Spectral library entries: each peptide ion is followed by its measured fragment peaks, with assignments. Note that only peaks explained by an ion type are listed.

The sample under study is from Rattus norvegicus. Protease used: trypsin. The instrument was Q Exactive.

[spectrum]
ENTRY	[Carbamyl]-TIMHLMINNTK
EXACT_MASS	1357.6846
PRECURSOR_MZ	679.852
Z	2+
m/e | Relative intensity | Annotation
104.053 | 120 | Imm-M
110.072 | 784 | Imm-H
129.103 | 443 | y1-H2O
145.061 | 133 | b1
147.113 | 327 | y1
240.134 | 637 | b2-H2O
248.161 | 228 | y2
251.150 | 178 | int. HL
258.145 | 323 | b2
269.107 | 240 | int. MH
362.202 | 101 | y3
382.193 | 221 | int. IMH
459.220 | 122 | y4-NH3
476.244 | 205 | y4
526.245 | 401 | b4
551.280 | 256 | y9^2
589.329 | 194 | y5
607.820 | 129 | y10^2
639.320 | 379 | b5
720.365 | 391 | y6
770.365 | 195 | b6
833.461 | 712 | y7
970.505 | 999 | y8
1101.553 | 167 | y9
How sure: 0.90